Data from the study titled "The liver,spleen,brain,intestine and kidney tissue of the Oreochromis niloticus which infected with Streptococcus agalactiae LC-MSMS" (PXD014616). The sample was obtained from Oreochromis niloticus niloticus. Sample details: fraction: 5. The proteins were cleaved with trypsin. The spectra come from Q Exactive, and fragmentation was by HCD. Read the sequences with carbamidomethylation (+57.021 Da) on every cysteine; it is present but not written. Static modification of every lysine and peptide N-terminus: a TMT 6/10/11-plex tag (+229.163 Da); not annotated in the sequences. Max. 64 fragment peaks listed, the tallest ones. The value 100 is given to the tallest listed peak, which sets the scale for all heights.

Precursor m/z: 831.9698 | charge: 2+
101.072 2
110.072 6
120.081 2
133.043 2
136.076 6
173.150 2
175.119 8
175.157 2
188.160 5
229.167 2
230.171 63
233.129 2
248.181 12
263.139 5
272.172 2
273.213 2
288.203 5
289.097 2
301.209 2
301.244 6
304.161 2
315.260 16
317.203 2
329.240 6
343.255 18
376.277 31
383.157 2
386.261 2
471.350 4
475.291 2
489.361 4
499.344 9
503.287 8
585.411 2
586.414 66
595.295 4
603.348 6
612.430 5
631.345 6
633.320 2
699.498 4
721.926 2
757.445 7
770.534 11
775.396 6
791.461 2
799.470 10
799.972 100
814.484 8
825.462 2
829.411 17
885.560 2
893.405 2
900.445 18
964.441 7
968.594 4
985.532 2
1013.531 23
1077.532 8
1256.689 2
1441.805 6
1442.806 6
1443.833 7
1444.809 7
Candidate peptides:
1. ICQM[+15.9949]DAIPLK, 0.99
Monoisotopic mass: 1661.9250 Da
Precursor mass error: +0.0 ppm
Share of listed intensity explained: 71%
Bonds covered: 9 of 9
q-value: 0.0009
Species: Oreochromis niloticus
Observed mass: 1661.925 Da
Residues the ladder does not order: none
Explained peaks: 376.277 (y1) | 489.361 (y2) | 586.414 (y3) | 699.498 (y4) | 770.534 (y5) | 885.560 (y6) | 343.255 (b1) | 503.287 (b2) | 631.345 (b3) | 893.405 (b5) | 964.441 (b6) | 1077.532 (b7) | 471.350 (y2-18) | 968.594 (y7-64) | 1256.689 (y9-64) | 829.411 (b5-64) | 900.445 (b6-64) | 1013.531 (b7-64) | 315.260 (a1) | 475.291 (a2) | 603.348 (a3) | 799.972 (prec-64(2+)) | 101.072 (imm Q) | 133.043 (imm C(cam)) | 230.171 (whole tag)